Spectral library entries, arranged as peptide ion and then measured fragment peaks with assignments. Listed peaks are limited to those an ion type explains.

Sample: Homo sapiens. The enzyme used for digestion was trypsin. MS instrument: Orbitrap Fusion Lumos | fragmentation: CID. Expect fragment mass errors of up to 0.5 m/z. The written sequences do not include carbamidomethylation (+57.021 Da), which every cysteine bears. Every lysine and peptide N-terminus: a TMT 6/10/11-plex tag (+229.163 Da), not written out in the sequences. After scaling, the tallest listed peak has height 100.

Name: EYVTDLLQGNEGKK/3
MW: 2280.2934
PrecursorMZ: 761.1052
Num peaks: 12
376.31 22 y1
546.04 27 y6(2+)
610.05 32 y7(2+)
621.27 18 b3
666.67 19 y8(2+)
723.24 100 y9(2+)
790.59 23 y3
831.29 32 y11(2+)
837.43 56 b5
838.51 30 b5+i
950.56 17 b6
1090.71 17 y6
Certainty: very high

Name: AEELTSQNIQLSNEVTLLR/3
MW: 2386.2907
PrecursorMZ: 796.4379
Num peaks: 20
288.23 14 y2
401.32 15 y3
502.40 46 y4
503.31 15 y4+i
552.06 31 b8(2+)
587.09 12 y10(2+)
601.50 15 y5
608.63 100 b9(2+)
672.53 24 b4 or b10(2+)
729.24 92 b11(2+)
764.79 12 y13(2+)
772.77 25 b12(2+)
844.58 19 y7
845.57 11 y7+i
894.43 57 b14(2+)
931.64 37 y8
1044.67 23 y9
1102.68 13 b8
1172.74 29 y10
1215.75 18 b9
Certainty: very high

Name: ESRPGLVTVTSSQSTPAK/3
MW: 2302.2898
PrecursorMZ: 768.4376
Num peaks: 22
376.26 23 y1
447.33 9 y2
544.39 100 y3
584.94 10 b9(2+)
635.44 16 b10(2+)
645.44 26 y4
678.91 15 b11(2+)
713.49 11 b12-H2O(2+)
722.49 18 b12(2+)
732.53 40 y5
756.55 35 b5
777.55 10 b13-H2O(2+)
786.50 43 b13(2+)
821.04 14 b14-H2O(2+)
830.07 42 b14(2+)
860.61 8 y6
871.62 48 b15-H2O(2+)
880.58 68 b15(2+)
947.64 8 y7
973.15 13 y17(2+)
1034.60 11 y8
1135.70 6 y9
Certainty: very high